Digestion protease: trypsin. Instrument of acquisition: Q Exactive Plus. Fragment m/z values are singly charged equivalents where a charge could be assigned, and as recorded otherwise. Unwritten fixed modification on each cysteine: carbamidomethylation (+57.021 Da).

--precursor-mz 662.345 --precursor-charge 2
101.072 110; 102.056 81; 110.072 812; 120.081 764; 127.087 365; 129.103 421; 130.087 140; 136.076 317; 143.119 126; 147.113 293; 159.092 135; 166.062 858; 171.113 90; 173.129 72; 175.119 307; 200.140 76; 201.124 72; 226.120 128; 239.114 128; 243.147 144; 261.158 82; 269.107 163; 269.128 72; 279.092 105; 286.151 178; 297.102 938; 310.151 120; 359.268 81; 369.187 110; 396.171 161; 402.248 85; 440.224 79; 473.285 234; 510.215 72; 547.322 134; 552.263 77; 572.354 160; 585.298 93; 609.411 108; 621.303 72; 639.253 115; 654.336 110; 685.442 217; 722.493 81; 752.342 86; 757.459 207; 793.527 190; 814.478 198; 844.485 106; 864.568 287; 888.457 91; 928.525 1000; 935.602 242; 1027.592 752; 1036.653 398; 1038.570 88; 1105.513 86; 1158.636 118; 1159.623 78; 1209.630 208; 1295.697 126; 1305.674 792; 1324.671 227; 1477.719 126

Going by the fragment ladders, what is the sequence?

Precursor neutral mass is 1322.675 Da (m/z 662.345, charge state 2+).

y ions read from the C-terminal end; the starting point is water plus a proton (19.018):
y1 175.119: +156.101 = R
y3 402.248: +227.129 = possibly A + R, or L/I + N, or Q + V (order not shown)
y4 473.285: +71.037 = A
y5 572.354: +99.069 = V
y6 685.442: +113.088 = L/I
y7 814.478: +129.036 = E
y8 928.525: +114.047 = N
y9 1027.592: +99.067 = V
y10 1158.636: +131.044 = M
How far from the last y ion to MH+? 165.05 = H with the terminal +27.99

b ions in order from the N-terminus, measured from a proton (1.007):
b1 166.062: +165.055 = H with the terminal +27.99
b2 297.102: +131.040 = M
b3 396.171: +99.069 = V
b4 510.215: +114.044 = N
b5 639.253: +129.038 = E
b6 752.342: +113.089 = L/I

From these steps alone: (fo)-HMVNELVA(227.129 Da)R. Each L may be isoleucine.

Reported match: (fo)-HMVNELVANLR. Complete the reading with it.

NL accounts for the 227.129 gap (calc. 227.127).
Peptide mass: 1322.677 Da (calculated).

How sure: 0.85
Peaks accounted for: [(102.056, "E immonium"), (110.072, "H immonium"), (143.119, "internal VA-28"), (166.062, "b1"), (171.113, "internal VA"), (175.119, "y1"), (269.107, "a2"), (279.092, "b2-18"), (297.102, "b2"), (396.171, "b3"), (402.248, "y3"), (473.285, "y4"), (510.215, "b4"), (572.354, "y5"), (639.253, "b5"), (685.442, "y6"), (752.342, "b6"), (814.478, "y7"), (928.525, "y8"), (1027.592, "y9"), (1158.636, "y10")]